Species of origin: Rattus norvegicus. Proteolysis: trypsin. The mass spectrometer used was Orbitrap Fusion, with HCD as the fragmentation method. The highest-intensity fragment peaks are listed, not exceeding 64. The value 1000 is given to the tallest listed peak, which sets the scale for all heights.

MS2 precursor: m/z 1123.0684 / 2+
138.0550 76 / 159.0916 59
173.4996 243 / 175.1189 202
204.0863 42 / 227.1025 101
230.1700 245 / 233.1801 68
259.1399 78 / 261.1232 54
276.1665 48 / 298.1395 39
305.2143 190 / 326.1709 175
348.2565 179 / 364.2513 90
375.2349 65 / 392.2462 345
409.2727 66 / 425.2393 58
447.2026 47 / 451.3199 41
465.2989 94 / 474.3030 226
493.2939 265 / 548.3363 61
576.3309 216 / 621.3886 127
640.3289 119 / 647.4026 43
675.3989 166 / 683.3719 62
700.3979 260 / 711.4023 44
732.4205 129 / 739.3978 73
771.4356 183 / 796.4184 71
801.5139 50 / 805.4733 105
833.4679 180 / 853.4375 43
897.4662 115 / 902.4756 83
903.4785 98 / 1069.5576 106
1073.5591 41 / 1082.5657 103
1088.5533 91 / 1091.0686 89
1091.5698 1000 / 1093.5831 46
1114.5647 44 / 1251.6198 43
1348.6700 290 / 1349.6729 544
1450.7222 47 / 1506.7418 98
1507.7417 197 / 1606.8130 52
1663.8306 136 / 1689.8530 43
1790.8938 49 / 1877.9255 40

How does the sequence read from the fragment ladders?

The precursor sits at m/z 1123.0684 with charge 2+, so the neutral mass is 2244.122 Da.

Beginning at water plus a proton (19.018), read the y ions from the C-terminus:
y1 175.1189: +156.1011 = R
y2 276.1665: +101.0476 = T
y3 375.2349: +99.0684 = V
y4 474.3030: +99.0681 = V
y6 700.3979: +226.0949 = possibly E + P (order not shown)
y7 771.4356: +71.0377 = A
y8 902.4756: +131.0400 = M
y9 1088.5533: +186.0777 = W
y10 1251.6198: +163.0665 = Y
y11 1348.6700: +97.0502 = P
y13 1506.7418: +158.0718 = possibly A + S, or G + T (order not shown)
MH+ exceeds the last y ion by 738.39, corresponding to an unresolved gap

Start at 1.007 (a proton) and follow the b series from the N-terminus:
b1 392.2462: +391.2389 = S with the terminal +304.21
b2 493.2939: +101.0477 = T
b3 640.3289: +147.0350 = M(+15.99)
b4 739.3978: +99.0689 = V
b5 796.4184: +57.0206 = G
b6 897.4662: +101.0478 = T

That gives [+304.2071]-STM[+15.9949]VGTPYWMA[gap 226.0949]VVTR; these steps do not settle the rest.

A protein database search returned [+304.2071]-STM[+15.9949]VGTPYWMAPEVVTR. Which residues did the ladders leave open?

PE accounts for the 226.0949 gap (calc. 226.095).
Total: 2244.124 Da calculated, 2244.122 Da from the precursor.

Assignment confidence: very high
Ion assignments: y1 175.1189, y2 276.1665, y3 375.2349, y4 474.3030, y6 700.3979, y7 771.4356, y8 902.4756, y9 1088.5533, y10 1251.6198, y11 1348.6700, y13 1506.7418, b1 392.2462, b2 493.2939, b3 640.3289, b4 739.3978, b5 796.4184, b6 897.4662, y2-NH3 259.1399, y6-NH3 683.3719, b3-CH4SO 576.3309, b4-CH4SO 675.3989, b5-CH4SO 732.4205, b6-CH4SO 833.4679, b8-CH4SO 1093.5831, a1 364.2513, a2 465.2989, a4 711.4023, p-CH4SO²⁺ 1091.0686, p-NH3²⁺ 1114.5647, internal APE 298.1395, internal PEV 326.1709, internal PEVV 425.2393, internal PYW 447.2026, imm W 159.0916, tag ion 305.2143